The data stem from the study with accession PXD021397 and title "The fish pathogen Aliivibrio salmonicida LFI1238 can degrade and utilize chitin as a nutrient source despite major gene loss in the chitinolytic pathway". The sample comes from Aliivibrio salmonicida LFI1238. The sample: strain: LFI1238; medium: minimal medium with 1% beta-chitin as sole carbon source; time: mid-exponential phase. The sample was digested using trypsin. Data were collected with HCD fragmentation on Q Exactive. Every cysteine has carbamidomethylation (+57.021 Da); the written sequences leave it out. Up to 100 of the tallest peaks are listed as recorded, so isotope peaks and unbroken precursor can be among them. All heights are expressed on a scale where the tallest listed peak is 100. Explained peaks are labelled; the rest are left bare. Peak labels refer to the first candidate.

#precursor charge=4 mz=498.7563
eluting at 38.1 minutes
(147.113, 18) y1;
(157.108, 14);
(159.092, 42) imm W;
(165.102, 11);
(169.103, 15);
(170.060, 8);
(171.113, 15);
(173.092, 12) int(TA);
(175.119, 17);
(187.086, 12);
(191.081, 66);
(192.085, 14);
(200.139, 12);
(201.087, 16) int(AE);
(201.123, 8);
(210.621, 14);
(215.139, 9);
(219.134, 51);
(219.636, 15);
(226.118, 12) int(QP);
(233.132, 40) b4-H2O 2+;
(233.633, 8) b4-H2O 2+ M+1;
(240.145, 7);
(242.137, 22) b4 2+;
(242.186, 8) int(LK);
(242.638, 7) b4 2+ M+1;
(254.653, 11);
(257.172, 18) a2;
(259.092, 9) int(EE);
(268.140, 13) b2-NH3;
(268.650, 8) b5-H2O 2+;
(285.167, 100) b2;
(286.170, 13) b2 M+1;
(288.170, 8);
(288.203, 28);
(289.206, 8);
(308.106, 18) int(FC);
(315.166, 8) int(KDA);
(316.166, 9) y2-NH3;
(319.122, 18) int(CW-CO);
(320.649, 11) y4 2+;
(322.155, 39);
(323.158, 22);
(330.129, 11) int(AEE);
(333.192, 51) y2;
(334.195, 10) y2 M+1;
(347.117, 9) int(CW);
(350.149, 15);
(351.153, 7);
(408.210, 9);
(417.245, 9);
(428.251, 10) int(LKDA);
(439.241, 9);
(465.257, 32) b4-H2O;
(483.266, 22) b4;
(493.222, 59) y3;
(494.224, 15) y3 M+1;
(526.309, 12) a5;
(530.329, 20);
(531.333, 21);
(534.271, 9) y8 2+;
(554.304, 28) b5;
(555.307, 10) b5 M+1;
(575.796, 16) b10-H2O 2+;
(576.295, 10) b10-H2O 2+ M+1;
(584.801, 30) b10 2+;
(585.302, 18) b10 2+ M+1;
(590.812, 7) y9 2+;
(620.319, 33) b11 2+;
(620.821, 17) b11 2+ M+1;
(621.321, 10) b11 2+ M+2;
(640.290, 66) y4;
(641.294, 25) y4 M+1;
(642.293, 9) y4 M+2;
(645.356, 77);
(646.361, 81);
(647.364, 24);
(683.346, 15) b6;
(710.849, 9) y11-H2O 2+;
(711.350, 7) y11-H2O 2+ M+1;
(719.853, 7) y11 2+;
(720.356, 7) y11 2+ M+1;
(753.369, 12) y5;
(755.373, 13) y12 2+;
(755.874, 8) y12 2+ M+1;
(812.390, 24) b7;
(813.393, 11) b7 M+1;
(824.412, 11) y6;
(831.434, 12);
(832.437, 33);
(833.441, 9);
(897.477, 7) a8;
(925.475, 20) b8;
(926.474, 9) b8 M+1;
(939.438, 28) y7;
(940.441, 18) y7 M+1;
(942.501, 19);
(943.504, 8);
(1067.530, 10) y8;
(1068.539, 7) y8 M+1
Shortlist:
  RQPTAEELKDALFCWK 99%
Molecular formula: C89H138N24O26S | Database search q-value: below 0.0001 | Source protein: Bifunctional purine biosynthesis protein PurH (purH, B6ENA8) | Organism: Aliivibrio salmonicida | Neutral mass: 1990.996 Da | Order not shown by the fragments: R1-Q2, P3-T4